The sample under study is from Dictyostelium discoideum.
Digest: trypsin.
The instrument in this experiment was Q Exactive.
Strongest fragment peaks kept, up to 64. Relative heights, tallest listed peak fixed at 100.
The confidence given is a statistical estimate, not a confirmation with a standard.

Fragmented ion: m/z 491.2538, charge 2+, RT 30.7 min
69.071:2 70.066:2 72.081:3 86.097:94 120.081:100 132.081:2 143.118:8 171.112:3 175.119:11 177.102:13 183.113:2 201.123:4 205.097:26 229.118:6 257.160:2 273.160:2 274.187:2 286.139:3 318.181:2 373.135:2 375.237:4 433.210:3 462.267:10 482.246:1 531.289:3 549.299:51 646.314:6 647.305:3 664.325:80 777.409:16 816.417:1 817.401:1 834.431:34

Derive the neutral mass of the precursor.
Applying (m/z − 1.00728) × 2 yields 980.493 Da.

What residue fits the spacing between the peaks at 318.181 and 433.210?
Gap 115.029: aspartate (D), residue mass 115.027.

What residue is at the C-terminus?
That is arginine (R).

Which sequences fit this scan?
FGIDSSTVR
ID confidence: confident

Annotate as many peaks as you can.
imm V = 72.081; imm L/I = 86.097; imm F = 120.081; internal GI-CO = 143.118; internal GI = 171.112; y1+ = 175.119; a2+ = 177.102; internal TV-H2O = 183.113; internal TV = 201.123; b2+ = 205.097; internal ID = 229.118; y2-NH3+ = 257.160; y2+ = 274.187; internal GID = 286.139; b3+ = 318.181; y3+ = 375.237; b4+ = 433.210; y4+ = 462.267; parent-H2O++ = 482.246; y5-H2O+ = 531.289; y5+ = 549.299; y6-H2O+ = 646.314; y6-NH3+ = 647.305; y6+ = 664.325; y7+ = 777.409; y8-H2O+ = 816.417; y8-NH3+ = 817.401; y8+ = 834.431

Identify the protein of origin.
Peptidase S8 and S53 domain-containing protein (V4-7, Q54TD0), residues 247 to 255; number of other genes with the same peptide: 1.